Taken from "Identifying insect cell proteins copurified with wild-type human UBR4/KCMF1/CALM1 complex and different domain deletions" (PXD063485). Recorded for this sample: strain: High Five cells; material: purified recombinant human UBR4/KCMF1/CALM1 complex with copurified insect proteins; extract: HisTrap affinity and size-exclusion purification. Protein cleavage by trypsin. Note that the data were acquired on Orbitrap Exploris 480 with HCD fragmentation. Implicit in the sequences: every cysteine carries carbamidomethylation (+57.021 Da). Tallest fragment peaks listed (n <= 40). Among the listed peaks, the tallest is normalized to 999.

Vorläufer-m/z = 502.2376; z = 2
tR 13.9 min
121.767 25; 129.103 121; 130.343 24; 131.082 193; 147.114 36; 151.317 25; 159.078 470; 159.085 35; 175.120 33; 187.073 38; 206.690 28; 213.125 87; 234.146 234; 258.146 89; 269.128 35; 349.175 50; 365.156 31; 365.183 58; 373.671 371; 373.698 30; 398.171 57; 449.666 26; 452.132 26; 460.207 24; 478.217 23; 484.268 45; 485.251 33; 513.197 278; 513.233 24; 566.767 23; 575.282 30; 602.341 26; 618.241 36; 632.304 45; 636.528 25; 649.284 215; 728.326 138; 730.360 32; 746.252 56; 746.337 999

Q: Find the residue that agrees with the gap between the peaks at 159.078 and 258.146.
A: For a gap of 99.068, the match is valine (V), with residue mass 99.068.

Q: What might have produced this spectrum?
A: SAVPGNEDSK - 99%

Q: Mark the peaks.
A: y1-H2O = 129.103, a2 = 131.082, y1 = 147.114, b2 = 159.078, y2 = 234.146, b3 = 258.146, PGN internal = 269.128, y3 = 349.175, y7-NH3 2+ = 365.156, y7 2+ = 373.671, PGNE internal = 398.171, y4-H2O = 460.207, y4 = 478.217, PGNED internal = 513.197, y6 = 649.284, y7-H2O = 728.326, y7 = 746.337

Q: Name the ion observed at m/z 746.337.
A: The peak at m/z 746.337 belongs to y7, i.e. the last 7 residues (PGNEDSK), charge 1+.

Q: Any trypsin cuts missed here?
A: Missed cleavages: none.